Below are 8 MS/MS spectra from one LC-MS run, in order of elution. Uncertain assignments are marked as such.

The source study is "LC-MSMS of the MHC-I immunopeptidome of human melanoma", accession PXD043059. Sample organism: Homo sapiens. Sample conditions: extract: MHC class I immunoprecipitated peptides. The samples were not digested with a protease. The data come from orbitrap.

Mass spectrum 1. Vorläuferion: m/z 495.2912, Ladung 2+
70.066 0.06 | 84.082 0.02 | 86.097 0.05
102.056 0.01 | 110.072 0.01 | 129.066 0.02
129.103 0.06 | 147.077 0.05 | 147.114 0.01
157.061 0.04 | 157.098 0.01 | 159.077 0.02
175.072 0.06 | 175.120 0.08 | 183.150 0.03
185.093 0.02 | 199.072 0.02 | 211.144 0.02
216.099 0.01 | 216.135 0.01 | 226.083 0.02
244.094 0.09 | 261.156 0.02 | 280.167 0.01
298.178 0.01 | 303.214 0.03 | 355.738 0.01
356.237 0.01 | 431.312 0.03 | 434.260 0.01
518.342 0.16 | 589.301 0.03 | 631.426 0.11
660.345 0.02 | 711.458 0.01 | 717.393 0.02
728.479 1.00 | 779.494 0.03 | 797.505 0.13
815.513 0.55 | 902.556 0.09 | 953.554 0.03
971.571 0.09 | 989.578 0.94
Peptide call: SSSPLSKKR
Assignment confidence: 99%
Calculated monoisotopic mass: 988.5665 Da
Precursor mass error: +1.3 ppm
Explained intensity: 87%
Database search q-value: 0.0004
Protein's organism: Homo sapiens
Labelled peaks: y1 175.120 | y2 303.214 | y3 431.312 | y4 518.342 | y5 631.426 | y6 728.479 | y7 815.513 | b2 175.072 | y6-NH3 711.458 | y6-H2O++ 355.738 | y7-H2O 797.505 | b2-H2O 157.061 | b3-H2O 244.094 | a2 147.077 | p 989.578 | int. SP-CO 157.098 | int. PL-CO 183.150 | int. SP 185.093 | int. PL 211.144 | int. SK 216.135 | int. SPL-H2O 280.167 | int. SPL 298.178 | imm(P) 70.066 | imm(K-NH3) 84.082 | imm(L/I) 86.097

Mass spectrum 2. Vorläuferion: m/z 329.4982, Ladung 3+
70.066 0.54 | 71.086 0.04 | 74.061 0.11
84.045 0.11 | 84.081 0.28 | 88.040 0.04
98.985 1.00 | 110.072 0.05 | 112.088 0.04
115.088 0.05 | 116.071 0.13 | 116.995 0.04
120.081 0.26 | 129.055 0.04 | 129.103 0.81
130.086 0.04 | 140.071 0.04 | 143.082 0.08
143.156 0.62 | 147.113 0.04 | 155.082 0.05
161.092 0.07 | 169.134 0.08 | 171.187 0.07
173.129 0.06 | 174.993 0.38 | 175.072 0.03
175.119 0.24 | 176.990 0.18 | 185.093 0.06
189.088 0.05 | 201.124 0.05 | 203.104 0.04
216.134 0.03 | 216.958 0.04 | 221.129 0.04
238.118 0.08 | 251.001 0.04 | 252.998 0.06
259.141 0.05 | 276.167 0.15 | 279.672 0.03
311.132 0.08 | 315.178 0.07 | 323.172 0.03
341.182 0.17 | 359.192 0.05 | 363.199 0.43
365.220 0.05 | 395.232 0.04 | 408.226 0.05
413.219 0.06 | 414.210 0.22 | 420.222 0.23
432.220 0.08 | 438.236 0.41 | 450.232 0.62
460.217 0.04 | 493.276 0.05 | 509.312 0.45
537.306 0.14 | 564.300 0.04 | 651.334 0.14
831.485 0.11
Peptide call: STFSSDSKK
Assignment confidence: 75%
Next best: anything else (25%)
Labelled peaks: y1 147.113 | y1++ 74.061 | y5 564.300 | y6 651.334 | y8++ 450.232 | b2 189.088 | y1-H2O 129.103 | y1-NH3 130.086 | a2 161.092 | imm(K-NH3) 84.081 | imm(D) 88.040 | imm(F) 120.081

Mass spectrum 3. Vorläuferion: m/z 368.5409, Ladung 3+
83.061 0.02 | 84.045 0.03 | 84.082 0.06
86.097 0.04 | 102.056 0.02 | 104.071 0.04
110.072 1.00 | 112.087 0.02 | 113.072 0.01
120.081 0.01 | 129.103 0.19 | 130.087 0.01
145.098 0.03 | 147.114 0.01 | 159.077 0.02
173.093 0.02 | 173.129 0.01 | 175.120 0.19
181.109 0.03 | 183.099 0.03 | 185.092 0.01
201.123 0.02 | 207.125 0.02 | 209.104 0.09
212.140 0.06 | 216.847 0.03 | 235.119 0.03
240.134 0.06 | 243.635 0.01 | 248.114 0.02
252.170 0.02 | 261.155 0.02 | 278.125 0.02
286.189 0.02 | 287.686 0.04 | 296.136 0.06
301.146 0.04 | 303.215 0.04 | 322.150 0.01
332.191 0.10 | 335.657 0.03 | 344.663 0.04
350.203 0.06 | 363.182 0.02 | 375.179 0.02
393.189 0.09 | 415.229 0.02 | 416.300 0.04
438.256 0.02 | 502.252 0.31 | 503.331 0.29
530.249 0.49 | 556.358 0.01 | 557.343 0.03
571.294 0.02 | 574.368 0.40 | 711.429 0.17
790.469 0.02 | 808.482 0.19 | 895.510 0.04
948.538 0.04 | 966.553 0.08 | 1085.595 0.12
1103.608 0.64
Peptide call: HASPHASIKR
Assignment confidence: 99%
Calculated monoisotopic mass: 1102.5996 Da
Precursor mass error: +1.2 ppm
Explained intensity: 83%
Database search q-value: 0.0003
Protein's organism: Homo sapiens
Labelled peaks: y1 175.120 | y2 303.215 | y3 416.300 | y4 503.331 | y4++ 252.170 | y5 574.368 | y5++ 287.686 | y6 711.429 | y7 808.482 | y8 895.510 | y9 966.553 | b2 209.104 | b3 296.136 | b4 393.189 | b5 530.249 | b6++ 301.146 | b7++ 344.663 | y2-NH3 286.189 | y5-H2O 556.358 | y5-NH3 557.343 | y7-H2O 790.469 | y9-H2O 948.538 | b3-H2O 278.125 | b4-H2O 375.179 | b7-H2O++ 335.657 | a2 181.109 | a5 502.252 | p 1103.608 | int. AS 159.077 | int. SI-CO 173.129 | int. SP 185.092 | int. SI 201.123 | int. PH-CO 207.125 | int. PH 235.119 | int. SPH 322.150 | imm(K-NH3) 84.082 | imm(L/I) 86.097 | imm(H) 110.072 | imm(R-NH3) 112.087

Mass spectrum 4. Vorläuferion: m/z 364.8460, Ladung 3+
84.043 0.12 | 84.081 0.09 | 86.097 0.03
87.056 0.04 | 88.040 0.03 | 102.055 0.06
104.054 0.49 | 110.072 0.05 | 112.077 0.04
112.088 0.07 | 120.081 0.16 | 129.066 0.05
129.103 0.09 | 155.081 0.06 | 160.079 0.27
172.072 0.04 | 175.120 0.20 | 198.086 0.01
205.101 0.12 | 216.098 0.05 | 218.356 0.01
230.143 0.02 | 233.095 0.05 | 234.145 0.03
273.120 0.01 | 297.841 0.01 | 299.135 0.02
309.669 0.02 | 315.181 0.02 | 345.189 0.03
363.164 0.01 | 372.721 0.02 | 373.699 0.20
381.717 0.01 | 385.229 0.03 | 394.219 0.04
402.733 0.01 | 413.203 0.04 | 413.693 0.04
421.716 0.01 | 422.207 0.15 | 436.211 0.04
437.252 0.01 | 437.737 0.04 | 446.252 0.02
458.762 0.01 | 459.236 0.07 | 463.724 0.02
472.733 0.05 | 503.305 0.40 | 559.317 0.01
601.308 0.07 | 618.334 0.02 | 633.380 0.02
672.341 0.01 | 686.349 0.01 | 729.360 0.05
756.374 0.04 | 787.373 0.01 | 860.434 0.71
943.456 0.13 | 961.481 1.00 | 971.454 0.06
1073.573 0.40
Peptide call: MTNGADTARR
Assignment confidence: 99%
Calculated monoisotopic mass: 1091.5142 Da
Precursor mass error: +1.8 ppm
Explained intensity: 65%
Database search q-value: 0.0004
Protein's organism: Homo sapiens
Labelled peaks: y1 175.120 | y4 503.305 | y5 618.334 | y5++ 309.669 | y6++ 345.189 | y7++ 373.699 | y8 860.434 | y9 961.481 | b2 233.095 | y3-NH3 385.229 | y5-NH3 601.308 | y6-NH3 672.341 | y7-NH3 729.360 | y8-H2O++ 421.716 | y8-NH3++ 422.207 | y9-NH3++ 472.733 | a2 205.101 | int. GA 129.066 | int. NG 172.072 | int. TN-H2O 198.086 | int. TN 216.098 | int. TNG 273.120 | imm(N) 87.056 | imm(D) 88.040 | imm(M) 104.054 | imm(R-NH3) 112.088

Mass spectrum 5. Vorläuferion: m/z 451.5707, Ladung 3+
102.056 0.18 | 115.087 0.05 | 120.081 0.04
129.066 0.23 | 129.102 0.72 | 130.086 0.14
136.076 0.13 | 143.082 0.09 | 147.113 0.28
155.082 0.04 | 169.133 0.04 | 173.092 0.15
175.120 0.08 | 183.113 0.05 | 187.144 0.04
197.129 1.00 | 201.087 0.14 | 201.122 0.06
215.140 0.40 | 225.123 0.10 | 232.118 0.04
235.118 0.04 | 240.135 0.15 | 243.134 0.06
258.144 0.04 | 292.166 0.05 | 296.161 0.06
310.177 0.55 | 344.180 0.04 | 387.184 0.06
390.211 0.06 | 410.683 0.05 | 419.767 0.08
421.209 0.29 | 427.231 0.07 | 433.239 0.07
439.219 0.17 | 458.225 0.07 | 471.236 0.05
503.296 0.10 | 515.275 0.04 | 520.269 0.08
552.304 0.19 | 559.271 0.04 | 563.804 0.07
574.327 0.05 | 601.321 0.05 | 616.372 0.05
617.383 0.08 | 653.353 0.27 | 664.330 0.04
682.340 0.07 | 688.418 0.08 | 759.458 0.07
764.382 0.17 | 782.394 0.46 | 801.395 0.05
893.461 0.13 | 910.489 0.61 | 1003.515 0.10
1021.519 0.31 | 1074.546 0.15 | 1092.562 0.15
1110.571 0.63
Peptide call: EIAEKETLEYK
Assignment confidence: 99%
Calculated monoisotopic mass: 1351.6871 Da
Precursor mass error: +2.3 ppm
Explained intensity: 68%
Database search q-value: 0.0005
Protein's organism: Homo sapiens
Labelled peaks: y1 147.113 | y2 310.177 | y3 439.219 | y4 552.304 | y5 653.353 | y6 782.394 | y7 910.489 | y8++ 520.269 | y9 1110.571 | b2 243.134 | b7 801.395 | y1-H2O 129.102 | y1-NH3 130.086 | y2-H2O 292.166 | y3-H2O 421.209 | y6-H2O 764.382 | y7-NH3 893.461 | y8-H2O 1021.519 | y9-H2O 1092.562 | b2-H2O 225.123 | b3-H2O 296.161 | b6-H2O 682.340 | a1 102.056 | a2 215.140 | int. AE-CO 173.092 | int. AE 201.087 | int. EK-H2O 240.135 | int. EK 258.144 | int. ETL 344.180 | int. AEKE 458.225 | imm(Y) 136.076

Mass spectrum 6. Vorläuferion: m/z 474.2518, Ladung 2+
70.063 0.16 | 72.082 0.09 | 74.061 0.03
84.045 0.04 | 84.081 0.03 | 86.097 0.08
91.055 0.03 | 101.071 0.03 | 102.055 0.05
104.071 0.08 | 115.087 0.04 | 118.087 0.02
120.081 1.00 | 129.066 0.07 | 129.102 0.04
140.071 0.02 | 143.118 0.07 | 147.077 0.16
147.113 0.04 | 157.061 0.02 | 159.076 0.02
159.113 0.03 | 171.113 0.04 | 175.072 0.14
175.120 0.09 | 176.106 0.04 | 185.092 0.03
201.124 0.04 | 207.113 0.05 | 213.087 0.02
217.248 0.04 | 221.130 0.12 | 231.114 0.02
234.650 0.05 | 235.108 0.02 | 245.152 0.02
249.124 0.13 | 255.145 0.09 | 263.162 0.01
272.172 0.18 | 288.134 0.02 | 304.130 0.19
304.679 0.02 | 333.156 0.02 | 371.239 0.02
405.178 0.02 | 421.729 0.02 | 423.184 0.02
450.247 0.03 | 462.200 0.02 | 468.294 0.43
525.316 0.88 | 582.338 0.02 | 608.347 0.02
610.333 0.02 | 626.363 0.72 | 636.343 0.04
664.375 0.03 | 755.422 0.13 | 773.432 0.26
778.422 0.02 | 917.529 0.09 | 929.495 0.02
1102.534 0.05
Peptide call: SSFTGPVPR
Assignment confidence: 99%
Calculated monoisotopic mass: 946.4872 Da
Precursor mass error: +1.9 ppm
Explained intensity: 80%
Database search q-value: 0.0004
Protein's organism: Homo sapiens
Labelled peaks: y1 175.120 | y2 272.172 | y3 371.239 | y4 468.294 | y4++ 234.650 | y5 525.316 | y5++ 263.162 | y6 626.363 | y7 773.432 | b2 175.072 | b4 423.184 | y2-NH3 255.145 | y6-H2O 608.347 | y6-H2O++ 304.679 | y7-H2O 755.422 | y8-H2O++ 421.729 | b2-H2O 157.061 | b3-H2O 304.130 | b4-H2O 405.178 | b5-H2O 462.200 | a2 147.077 | int. TG 159.076 | int. SF-CO 207.113 | int. FT-CO 221.130 | int. FT-H2O 231.114 | int. SF 235.108 | int. FT 249.124 | imm(P) 70.063 | imm(V) 72.082 | imm(T) 74.061 | imm(F) 120.081

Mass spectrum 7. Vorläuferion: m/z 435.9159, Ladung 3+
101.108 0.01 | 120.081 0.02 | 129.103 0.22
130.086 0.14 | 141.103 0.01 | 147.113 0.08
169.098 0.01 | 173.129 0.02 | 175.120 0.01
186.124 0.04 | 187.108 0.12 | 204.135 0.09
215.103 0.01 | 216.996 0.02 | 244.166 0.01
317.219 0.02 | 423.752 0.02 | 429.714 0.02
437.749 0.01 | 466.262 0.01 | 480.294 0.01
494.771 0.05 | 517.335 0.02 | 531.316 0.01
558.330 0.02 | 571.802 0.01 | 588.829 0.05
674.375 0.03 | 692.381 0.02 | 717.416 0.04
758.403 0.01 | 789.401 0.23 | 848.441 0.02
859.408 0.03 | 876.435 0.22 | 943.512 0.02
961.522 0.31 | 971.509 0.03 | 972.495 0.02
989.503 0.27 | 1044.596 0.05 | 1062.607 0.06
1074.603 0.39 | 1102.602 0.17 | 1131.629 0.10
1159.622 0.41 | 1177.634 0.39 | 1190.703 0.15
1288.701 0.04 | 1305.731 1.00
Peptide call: DVFRRDSIIGK
Assignment confidence: 99%
Calculated monoisotopic mass: 1304.7201 Da
Precursor mass error: +4.4 ppm
Explained intensity: 71%
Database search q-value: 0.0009
Protein's organism: Homo sapiens
Labelled peaks: y1 147.113 | y2 204.135 | y3 317.219 | y5 517.335 | y10 1190.703 | b2 215.103 | b5 674.375 | b6 789.401 | b7 876.435 | b9 1102.602 | b10 1159.622 | y1-H2O 129.103 | y1-NH3 130.086 | y2-H2O 186.124 | y9-NH3 1074.603 | b7-NH3 859.408 | b7-H2O++ 429.714 | b8-H2O 971.509 | b8-NH3 972.495 | b10-NH3++ 571.802 | a2 187.108 | a7 848.441 | a10 1131.629 | p 1305.731 | imm(K) 101.108 | imm(F) 120.081

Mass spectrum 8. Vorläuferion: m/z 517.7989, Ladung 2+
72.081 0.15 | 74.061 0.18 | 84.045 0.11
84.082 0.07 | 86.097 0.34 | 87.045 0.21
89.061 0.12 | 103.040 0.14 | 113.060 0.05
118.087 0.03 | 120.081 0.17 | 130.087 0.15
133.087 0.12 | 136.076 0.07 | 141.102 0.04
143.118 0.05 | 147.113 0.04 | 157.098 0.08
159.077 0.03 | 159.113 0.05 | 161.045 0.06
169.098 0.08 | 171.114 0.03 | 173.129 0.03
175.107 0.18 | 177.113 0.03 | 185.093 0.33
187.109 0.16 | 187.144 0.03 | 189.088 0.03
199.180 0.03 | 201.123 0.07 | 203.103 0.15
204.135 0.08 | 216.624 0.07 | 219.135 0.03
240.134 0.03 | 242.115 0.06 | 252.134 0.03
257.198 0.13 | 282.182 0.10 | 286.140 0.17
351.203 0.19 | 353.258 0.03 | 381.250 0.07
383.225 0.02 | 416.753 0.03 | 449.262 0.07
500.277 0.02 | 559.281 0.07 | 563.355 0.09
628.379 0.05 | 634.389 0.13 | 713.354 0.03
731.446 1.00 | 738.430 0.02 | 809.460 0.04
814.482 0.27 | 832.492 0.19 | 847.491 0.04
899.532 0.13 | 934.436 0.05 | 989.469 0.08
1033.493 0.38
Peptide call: TTTPALVFGK
Assignment confidence: 99%
Calculated monoisotopic mass: 1033.5808 Da
Precursor mass error: +2.4 ppm
Explained intensity: 61%
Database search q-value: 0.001
Protein's organism: Homo sapiens
Labelled peaks: y1 147.113 | y2 204.135 | y3 351.203 | y5 563.355 | y5++ 282.182 | y6 634.389 | y7 731.446 | y8 832.492 | y8++ 416.753 | b2 203.103 | y1-NH3 130.087 | y2-NH3 187.109 | y8-H2O 814.482 | b2-H2O 185.093 | b3-H2O 286.140 | a1 74.061 | a2 175.107 | int. PA-CO 141.102 | int. PA 169.098 | int. PALV 381.250 | imm(V) 72.081 | imm(K-NH3) 84.082 | imm(L/I) 86.097 | imm(F) 120.081